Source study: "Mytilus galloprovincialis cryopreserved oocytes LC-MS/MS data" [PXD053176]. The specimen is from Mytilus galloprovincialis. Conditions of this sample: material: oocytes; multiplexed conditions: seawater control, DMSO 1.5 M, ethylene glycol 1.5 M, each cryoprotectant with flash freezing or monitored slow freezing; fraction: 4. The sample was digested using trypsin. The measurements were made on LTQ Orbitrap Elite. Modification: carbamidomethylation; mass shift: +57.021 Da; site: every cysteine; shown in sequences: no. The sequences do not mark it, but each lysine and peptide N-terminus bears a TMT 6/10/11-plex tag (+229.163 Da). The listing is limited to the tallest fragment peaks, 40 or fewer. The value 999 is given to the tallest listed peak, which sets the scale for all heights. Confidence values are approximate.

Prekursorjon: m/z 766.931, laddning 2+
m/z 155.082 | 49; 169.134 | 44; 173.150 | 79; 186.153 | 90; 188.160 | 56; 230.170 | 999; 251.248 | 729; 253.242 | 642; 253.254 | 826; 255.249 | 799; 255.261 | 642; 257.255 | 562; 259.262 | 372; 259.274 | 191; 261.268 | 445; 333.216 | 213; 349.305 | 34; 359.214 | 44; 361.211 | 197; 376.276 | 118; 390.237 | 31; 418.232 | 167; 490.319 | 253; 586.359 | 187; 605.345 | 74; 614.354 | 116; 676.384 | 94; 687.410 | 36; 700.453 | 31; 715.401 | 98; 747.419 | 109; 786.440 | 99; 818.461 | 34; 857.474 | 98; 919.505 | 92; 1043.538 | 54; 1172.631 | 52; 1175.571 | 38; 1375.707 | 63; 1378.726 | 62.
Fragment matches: {"376.276": "y1 +K", "490.319": "y2 +N", "605.345": "y3 +D", "676.384": "y4 +A", "747.419": "y5 +A", "818.461": "y6 +A", "919.505": "y7 +T", "361.211": "b1 +M", "418.232": "b2 +G", "614.354": "b4 +PV", "715.401": "b5 +T", "786.440": "b6 +A", "857.474": "b7 +A", "1043.538": "b9 +AD", "333.216": "a1", "390.237": "a2", "586.359": "a4", "687.410": "a5", "230.170": "whole tag"}
Likeliest peptide: MGPVTAAADNK 99%
PTMs: only the fixed ones
Molecular formula: C60[13C]8H115N15[15N]2O20S
Explained intensity: 34%
Bonds covered: 9 of 10
Protein: Ras-related protein Rab-1A (MGAL_10B072540, A0A8B6HND2)
Organism: Mytilus galloprovincialis
Order not fixed by the main ion series: P3-V4